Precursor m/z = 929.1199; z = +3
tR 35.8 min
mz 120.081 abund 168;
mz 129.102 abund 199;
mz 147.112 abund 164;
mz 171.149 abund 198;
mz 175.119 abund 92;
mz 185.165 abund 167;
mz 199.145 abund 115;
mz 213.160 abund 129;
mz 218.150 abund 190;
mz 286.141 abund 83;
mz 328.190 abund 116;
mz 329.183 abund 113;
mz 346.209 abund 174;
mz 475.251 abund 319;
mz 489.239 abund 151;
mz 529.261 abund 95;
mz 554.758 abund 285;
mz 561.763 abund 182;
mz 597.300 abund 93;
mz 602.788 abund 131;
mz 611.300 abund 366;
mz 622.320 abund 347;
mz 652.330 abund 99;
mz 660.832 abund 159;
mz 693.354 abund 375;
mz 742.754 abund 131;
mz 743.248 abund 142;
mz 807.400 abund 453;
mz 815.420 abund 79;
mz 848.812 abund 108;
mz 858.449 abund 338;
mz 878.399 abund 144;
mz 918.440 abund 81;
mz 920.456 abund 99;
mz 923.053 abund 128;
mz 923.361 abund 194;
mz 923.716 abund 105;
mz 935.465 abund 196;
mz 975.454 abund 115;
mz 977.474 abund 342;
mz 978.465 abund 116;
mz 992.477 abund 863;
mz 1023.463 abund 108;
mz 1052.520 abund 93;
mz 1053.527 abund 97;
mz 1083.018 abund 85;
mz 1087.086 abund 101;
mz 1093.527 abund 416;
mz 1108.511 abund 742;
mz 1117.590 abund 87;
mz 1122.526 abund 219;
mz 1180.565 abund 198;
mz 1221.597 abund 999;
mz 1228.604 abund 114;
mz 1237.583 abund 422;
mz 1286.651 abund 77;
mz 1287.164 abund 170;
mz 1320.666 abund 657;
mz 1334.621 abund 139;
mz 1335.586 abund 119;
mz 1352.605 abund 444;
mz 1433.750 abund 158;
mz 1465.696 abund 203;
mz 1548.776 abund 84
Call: VVDNTPHDVMLVLDGSTGQNAFEQAK
Match confidence: 99%
Mass error: -0.4 ppm
Share of listed intensity explained: 77%
Bonds covered: 20 of 25
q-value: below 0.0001
Protein's organism: Cellulophaga lytica
Measured neutral mass: 2784.338 Da
Order taken from the database: D3-T5, P6-D8
Ion assignments: 120.08 (F immonium) | 129.10 (y1-18) | 147.11 (y1) | 171.15 (a2) | 185.17 (int(LV-28)) | 199.15 (b2) | 213.16 (int(LV)) | 218.15 (y2) | 286.14 (int(LDG)) | 329.18 (y3-17) | 346.21 (y3) | 475.25 (y4) | 489.24 (b9^2) | 529.26 (b5) | 554.76 (b10^2) | 602.79 (b11-17^2) | 611.30 (b11^2) | 622.32 (y5) | 652.33 (b12-17^2) | 660.83 (b12^2) | 693.35 (y6) | 807.40 (y7) | 878.40 (b8) | 918.44 (y8-17) | 935.47 (y8) | 975.45 (y9-17) | 977.47 (b9) | 992.48 (y9) | 1093.53 (y10) | 1108.51 (b10) | 1180.57 (y11) | 1221.60 (b11) | 1237.58 (y12) | 1320.67 (b12) | 1335.59 (y13-17) | 1352.61 (y13) | 1433.75 (b13) | 1465.70 (y14) | 1548.78 (b14)

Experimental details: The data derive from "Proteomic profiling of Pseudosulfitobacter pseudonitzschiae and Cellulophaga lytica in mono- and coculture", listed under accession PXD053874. Species in the dataset: Cellulophaga lytica and Pseudosulfitobacter pseudonitzschiae. Recorded for this sample: material: cells from agar colonies; medium: RMAR agar (1.2% agar). Digestion was done with trypsin. Mass spectrometer Orbitrap Exploris 480, fragmentation HCD.